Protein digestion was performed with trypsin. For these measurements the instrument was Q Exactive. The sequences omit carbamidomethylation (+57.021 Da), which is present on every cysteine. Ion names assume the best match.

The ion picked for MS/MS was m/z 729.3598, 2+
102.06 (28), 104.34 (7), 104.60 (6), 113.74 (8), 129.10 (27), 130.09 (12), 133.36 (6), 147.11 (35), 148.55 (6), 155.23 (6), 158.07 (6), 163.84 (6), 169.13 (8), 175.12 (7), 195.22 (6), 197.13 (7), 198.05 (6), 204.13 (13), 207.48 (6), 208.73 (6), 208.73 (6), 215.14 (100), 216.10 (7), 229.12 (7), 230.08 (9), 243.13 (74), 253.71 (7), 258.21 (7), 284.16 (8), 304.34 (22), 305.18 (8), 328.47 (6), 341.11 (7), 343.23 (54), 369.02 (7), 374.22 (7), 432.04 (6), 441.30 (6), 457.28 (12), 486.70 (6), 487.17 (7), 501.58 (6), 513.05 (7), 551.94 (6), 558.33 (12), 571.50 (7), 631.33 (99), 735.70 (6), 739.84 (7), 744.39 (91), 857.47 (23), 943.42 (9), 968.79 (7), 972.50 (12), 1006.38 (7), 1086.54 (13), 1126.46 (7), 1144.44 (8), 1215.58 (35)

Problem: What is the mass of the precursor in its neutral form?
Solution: 1456.705 Da, where the mass equals 2 times (m/z − 1.00728).

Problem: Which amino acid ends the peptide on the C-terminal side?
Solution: Lysine, i.e. K.

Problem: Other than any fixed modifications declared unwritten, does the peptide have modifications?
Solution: No modification to report.

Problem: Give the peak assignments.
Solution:
* 215.14 = a2
* 744.39 = y7
* 243.13 = b2
* 343.23 = y3
* 1215.58 = y11
* 147.11 = y1
* 102.06 = imm(E)
* 129.10 = y1-18
* 857.47 = y8
* 1086.54 = y10
* 130.09 = y1-17
* 558.33 = y5
* 972.50 = y9
* 457.28 = y4
* 230.08 = internal ND
* 169.13 = internal PV-28
* 216.10 = internal TN
* 197.13 = internal PV
* 229.12 = internal DL

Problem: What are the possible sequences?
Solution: IEENDLGETNPVK, probability 0.99

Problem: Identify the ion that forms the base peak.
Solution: m/z 215.14 is assigned as a2, that is, the first 2 residues (IE), charge 1+, minus CO.

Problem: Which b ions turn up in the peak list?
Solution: b2.

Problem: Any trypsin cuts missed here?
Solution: Missed sites: 0.